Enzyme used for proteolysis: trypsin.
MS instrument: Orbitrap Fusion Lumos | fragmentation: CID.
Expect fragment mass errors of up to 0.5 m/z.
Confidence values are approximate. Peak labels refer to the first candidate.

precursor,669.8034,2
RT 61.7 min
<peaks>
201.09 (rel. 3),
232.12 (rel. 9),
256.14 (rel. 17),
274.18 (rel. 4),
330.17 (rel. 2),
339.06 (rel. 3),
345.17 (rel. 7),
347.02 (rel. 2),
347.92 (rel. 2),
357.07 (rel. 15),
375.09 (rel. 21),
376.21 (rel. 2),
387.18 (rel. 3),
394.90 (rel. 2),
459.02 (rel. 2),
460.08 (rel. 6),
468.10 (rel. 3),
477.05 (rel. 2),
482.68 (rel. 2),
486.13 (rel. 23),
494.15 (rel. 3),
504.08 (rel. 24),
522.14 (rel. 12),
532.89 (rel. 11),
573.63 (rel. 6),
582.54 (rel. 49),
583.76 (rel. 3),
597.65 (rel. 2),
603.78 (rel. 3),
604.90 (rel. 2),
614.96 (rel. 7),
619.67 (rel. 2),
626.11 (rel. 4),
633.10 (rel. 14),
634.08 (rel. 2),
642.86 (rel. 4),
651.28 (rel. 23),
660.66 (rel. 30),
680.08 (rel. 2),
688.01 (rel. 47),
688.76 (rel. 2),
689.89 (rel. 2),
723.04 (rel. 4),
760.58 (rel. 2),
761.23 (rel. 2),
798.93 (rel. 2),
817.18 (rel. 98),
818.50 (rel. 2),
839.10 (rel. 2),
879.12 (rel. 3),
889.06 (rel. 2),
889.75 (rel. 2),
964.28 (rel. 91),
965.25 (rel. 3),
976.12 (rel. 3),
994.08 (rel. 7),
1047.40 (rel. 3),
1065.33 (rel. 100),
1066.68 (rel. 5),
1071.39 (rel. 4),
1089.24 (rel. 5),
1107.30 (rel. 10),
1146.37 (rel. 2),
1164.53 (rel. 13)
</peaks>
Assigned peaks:
232.12 y2
345.17 y3
460.08 y4
688.01 y5
817.18 y6
964.28 y7
1065.33 y8
582.54 y9++
626.11 y10++
274.18 b3
375.09 b4
522.14 b5
651.28 b6
879.12 b7
994.08 b8
1107.30 b9
1047.40 y8-H2O
256.14 b3-H2O
357.07 b4-H2O
504.08 b5-H2O
633.10 b6-H2O
976.12 b8-H2O
1089.24 b9-H2O
494.15 a5
1164.53 y9 or b10
660.66 precursor-H2O++
376.21 b4 iso1
634.08 b6-H2O iso1
965.25 y7 iso1
Interpretation: SSVTFEC[Nethylmaleimide]DLGR [almost certain]
Modified residues: N-ethylmaleimide on C7 | Chemical formula: C56H87N15O21S | Calculated monoisotopic mass: 1337.5922 Da | Precursor error: +0.1 ppm | Bond coverage: 9 of 10 | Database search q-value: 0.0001 | Species: Mus musculus